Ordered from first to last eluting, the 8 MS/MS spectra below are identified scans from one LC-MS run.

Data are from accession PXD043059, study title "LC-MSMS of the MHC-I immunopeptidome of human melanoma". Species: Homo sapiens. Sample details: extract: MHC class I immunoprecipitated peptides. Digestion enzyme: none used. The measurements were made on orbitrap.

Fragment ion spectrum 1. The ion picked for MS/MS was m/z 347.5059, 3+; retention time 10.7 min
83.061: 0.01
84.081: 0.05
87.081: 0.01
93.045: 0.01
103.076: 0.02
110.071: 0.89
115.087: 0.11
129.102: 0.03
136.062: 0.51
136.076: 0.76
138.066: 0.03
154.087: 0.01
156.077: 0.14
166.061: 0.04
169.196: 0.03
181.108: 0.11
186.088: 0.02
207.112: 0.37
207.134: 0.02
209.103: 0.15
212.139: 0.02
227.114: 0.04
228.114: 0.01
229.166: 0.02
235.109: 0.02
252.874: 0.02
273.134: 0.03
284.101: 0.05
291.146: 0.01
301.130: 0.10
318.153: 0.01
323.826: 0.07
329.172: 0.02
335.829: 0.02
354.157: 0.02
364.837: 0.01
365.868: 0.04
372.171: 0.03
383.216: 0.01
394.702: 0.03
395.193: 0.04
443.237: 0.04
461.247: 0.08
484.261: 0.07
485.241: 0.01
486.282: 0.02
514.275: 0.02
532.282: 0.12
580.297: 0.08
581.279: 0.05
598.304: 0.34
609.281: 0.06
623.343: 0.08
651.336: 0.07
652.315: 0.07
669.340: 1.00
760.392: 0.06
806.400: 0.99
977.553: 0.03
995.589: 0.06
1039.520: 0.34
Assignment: AYHANTRAH, 0.99
Calculated mass: 1039.4948 Da; Precursor error: +1.1 ppm; Share of listed intensity explained: 73%; Backbone bonds with an ion: 8 of 8
Assignments: 110.071 immonium H, 136.076 immonium Y, 138.066 y1-H2O, 156.077 y1, 186.088 internal AN, 207.112 a2, 209.103 y2-H2O, 227.114 y2, 235.109 b2, 273.134 internal YH-CO, 291.146 y5-NH3^2+, 301.130 internal YH, 323.826 y8^3+, 354.157 b3-H2O, 372.171 b3, 383.216 y3, 394.702 y7-H2O^2+, 395.193 y7-NH3^2+, 443.237 internal ANTR, 484.261 y4, 485.241 y8^2+, 580.297 y5-H2O, 581.279 y5-NH3, 598.304 y5, 651.336 y6-H2O, 652.315 y6-NH3, 669.340 y6, 806.400 y7

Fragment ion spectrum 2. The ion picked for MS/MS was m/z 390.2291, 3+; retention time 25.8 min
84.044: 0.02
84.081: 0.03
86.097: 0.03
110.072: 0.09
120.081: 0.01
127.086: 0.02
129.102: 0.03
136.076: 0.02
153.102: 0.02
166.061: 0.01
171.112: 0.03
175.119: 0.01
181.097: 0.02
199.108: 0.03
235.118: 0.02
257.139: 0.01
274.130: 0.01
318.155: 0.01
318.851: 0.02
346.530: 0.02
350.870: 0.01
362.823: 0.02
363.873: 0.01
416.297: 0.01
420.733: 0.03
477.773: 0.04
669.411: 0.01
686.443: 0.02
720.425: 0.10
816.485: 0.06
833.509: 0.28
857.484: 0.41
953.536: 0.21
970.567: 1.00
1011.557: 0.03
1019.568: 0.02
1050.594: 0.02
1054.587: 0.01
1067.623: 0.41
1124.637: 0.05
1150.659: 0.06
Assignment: TPHFNRKRL, 0.99
Calculated mass: 1167.6625 Da; Precursor error: +2.5 ppm; Share of listed intensity explained: 70%; Backbone bonds with an ion: 5 of 8
Assignments: 84.081 immonium K-NH3, 86.097 immonium L/I, 110.072 immonium H, 120.081 immonium F, 171.112 a2, 181.097 b2-H2O, 199.108 b2, 235.118 internal PH, 318.155 b3-H2O, 416.297 y3, 669.411 y5-NH3, 686.443 y5, 816.485 y6-NH3, 833.509 y6, 953.536 y7-NH3, 970.567 y7, 1019.568 b8-H2O, 1050.594 y8-NH3, 1067.623 y8

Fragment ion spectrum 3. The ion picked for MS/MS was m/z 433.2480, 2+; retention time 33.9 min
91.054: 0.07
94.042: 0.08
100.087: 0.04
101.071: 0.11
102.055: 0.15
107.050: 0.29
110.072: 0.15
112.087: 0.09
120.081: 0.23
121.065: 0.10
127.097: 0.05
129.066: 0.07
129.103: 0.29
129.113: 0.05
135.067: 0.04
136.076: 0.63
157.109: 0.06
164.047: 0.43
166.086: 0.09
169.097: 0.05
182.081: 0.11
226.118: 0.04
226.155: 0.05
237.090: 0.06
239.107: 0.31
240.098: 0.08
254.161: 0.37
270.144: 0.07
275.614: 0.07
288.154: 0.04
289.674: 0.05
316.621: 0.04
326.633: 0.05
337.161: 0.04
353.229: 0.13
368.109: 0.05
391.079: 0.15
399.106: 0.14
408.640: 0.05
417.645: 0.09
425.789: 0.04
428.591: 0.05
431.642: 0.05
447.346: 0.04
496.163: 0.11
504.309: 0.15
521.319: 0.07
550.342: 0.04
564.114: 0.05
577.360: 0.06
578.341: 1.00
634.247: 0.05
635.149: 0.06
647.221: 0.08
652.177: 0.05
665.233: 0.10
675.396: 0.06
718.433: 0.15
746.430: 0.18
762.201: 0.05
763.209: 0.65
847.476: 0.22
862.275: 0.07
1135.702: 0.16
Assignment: RPVPAGPAT, 0.99
Calculated mass: 864.4818 Da; Precursor error: -0.4 ppm; Share of listed intensity explained: 29%; Backbone bonds with an ion: 6 of 8
Assignments: 102.055 y1-H2O, 112.087 immonium R-NH3, 129.113 a1, 226.118 internal PAG, 254.161 b2, 270.144 y3-H2O, 288.154 y3, 289.674 b6^2+, 353.229 b3, 521.319 b5, 550.342 a6, 578.341 b6, 675.396 b7, 718.433 a8, 746.430 b8

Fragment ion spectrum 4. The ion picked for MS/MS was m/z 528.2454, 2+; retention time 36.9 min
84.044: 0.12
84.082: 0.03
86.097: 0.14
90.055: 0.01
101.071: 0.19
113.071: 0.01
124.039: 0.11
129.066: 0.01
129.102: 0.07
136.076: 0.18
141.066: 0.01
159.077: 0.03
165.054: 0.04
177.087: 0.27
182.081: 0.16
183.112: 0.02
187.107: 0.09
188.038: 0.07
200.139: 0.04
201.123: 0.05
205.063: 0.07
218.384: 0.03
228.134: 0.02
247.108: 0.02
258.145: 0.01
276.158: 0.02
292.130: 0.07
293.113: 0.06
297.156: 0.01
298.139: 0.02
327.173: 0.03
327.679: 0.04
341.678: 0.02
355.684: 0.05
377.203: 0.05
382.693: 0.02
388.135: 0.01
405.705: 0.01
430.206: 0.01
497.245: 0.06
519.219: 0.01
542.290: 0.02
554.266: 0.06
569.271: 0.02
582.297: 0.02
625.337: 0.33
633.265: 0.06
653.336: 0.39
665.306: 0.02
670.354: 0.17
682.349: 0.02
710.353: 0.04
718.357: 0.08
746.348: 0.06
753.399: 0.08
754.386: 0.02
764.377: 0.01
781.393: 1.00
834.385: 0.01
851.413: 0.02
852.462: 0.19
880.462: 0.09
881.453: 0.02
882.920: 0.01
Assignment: GM[Oxidation]ADKNIQY, 0.99
Calculated mass: 1054.4753 Da; Precursor error: +0.9 ppm; Share of listed intensity explained: 26%; Backbone bonds with an ion: 5 of 8
Assignments: 84.044 immonium Q-NH3, 84.082 immonium K-NH3, 86.097 immonium L/I, 101.071 immonium Q, 136.076 immonium Y, 141.066 b2-CH4SO, 182.081 y1, 205.063 b2, 292.130 y2-H2O, 293.113 y2-NH3, 519.219 b5, 633.265 b6, 682.349 b7-CH4SO, 718.357 a7, 746.348 b7, 834.385 y7-NH3, 851.413 y7

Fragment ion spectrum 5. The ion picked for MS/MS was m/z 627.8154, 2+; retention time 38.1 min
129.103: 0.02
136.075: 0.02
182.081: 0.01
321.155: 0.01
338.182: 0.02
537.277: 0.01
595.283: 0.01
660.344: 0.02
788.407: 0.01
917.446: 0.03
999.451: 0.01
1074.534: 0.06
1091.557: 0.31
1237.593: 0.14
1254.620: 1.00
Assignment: RVFQEQERY, 0.90
Calculated mass: 1253.6153 Da; Precursor error: +0.8 ppm; Share of listed intensity explained: 69%; Backbone bonds with an ion: 5 of 8
Assignments: 136.075 immonium Y, 182.081 y1, 321.155 y2-NH3, 338.182 y2, 537.277 b8^2+, 595.283 y4, 660.344 b5, 788.407 b6, 917.446 b7, 999.451 y7, 1254.620 p

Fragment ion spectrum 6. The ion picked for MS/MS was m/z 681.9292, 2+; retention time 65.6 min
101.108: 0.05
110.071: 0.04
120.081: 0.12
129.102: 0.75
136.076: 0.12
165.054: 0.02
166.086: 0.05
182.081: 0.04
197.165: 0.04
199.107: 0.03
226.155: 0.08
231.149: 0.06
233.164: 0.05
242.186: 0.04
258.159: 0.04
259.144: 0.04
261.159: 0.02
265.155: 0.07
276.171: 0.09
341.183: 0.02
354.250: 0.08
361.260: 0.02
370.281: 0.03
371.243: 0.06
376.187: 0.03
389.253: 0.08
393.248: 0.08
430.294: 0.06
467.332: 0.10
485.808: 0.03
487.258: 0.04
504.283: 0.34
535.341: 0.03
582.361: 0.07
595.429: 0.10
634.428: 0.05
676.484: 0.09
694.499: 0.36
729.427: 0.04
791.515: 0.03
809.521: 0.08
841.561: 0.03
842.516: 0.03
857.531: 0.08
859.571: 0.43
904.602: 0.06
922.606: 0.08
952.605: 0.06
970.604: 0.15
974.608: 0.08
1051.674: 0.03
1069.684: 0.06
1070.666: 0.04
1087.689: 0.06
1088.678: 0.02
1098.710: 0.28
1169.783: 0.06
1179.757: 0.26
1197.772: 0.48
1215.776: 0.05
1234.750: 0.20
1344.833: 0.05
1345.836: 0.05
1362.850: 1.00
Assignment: KFIDPKKIKVF, 0.99
Calculated mass: 1361.8435 Da; Precursor error: +0.3 ppm; Share of listed intensity explained: 75%; Backbone bonds with an ion: 9 of 10
Assignments: 101.108 a1, 120.081 immonium F, 166.086 y1, 226.155 internal PK, 233.164 internal FI-CO, 242.186 internal KI, 258.159 b2-H2O, 259.144 b2-NH3, 261.159 internal FI, 265.155 y2, 276.171 b2, 341.183 internal DPK, 354.250 internal PKK, 361.260 a3, 370.281 internal KKI, 371.243 b3-H2O, 376.187 internal FID, 389.253 b3, 393.248 y3, 430.294 y7^2+, 467.332 internal PKKI, 485.808 b8^2+, 487.258 b4-NH3, 504.283 b4, 535.341 y9-H2O^2+, 595.429 internal PKKIK, 634.428 y5, 694.499 internal PKKIKV, 729.427 b6, 857.531 b7, 859.571 y7, 952.605 b8-H2O, 970.604 b8, 974.608 y8, 1069.684 y9-H2O, 1070.666 y9-NH3, 1087.689 y9, 1098.710 b9, 1169.783 a10, 1179.757 b10-H2O, 1197.772 b10, 1234.750 y10, 1362.850 p

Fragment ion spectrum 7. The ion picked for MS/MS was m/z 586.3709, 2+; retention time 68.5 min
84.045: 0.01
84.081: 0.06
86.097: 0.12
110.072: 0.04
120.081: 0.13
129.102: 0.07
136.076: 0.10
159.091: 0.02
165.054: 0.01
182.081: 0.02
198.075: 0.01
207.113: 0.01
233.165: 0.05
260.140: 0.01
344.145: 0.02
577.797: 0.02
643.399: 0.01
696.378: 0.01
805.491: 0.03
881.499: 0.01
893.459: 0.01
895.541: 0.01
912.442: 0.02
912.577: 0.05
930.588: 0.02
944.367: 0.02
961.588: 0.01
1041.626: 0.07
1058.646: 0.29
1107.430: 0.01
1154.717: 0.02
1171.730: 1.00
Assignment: IPRYIIRQL, 0.95
Calculated mass: 1170.7237 Da; Precursor error: +3.0 ppm; Share of listed intensity explained: 73%; Backbone bonds with an ion: 4 of 8
Assignments: 84.045 immonium Q-NH3, 86.097 immonium L/I, 136.076 immonium Y, 805.491 y6, 912.577 b7, 961.588 y7, 1041.626 y8-NH3, 1058.646 y8, 1171.730 p

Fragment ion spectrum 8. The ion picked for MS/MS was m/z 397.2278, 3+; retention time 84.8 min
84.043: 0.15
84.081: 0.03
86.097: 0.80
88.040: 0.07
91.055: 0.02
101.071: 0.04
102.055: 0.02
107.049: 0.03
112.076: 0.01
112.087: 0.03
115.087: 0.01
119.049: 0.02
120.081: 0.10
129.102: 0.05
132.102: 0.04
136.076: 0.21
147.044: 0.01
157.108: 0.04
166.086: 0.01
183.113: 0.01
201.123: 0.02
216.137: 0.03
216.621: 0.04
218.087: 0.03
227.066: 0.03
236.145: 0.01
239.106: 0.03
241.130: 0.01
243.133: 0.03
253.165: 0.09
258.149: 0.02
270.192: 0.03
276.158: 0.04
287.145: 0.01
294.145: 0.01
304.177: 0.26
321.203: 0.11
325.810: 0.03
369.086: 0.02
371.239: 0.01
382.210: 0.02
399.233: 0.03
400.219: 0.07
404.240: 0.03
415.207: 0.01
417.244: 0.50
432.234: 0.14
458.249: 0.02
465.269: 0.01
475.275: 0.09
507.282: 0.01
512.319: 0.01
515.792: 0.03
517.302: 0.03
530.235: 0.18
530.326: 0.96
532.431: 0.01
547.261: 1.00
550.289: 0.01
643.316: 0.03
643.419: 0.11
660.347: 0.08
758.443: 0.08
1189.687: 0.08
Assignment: RFQDLIREL, 0.99
Calculated mass: 1188.6615 Da; Precursor error: +0.1 ppm; Share of listed intensity explained: 79%; Backbone bonds with an ion: 7 of 8
Assignments: 84.043 immonium E-H2O, 86.097 immonium L/I, 88.040 immonium D, 101.071 immonium Q, 102.055 immonium E, 112.087 immonium R-NH3, 120.081 immonium F, 132.102 y1, 216.621 b3^2+, 243.133 y2-H2O, 270.192 internal IR, 287.145 b2-NH3, 304.177 b2, 399.233 y3-H2O, 400.219 y3-NH3, 404.240 a3, 415.207 b3-NH3, 417.244 y3, 432.234 b3, 465.269 b7^2+, 512.319 y4-H2O, 530.235 b4-NH3, 530.326 y4, 547.261 b4, 643.316 b5-NH3, 643.419 y5, 660.347 b5, 758.443 y6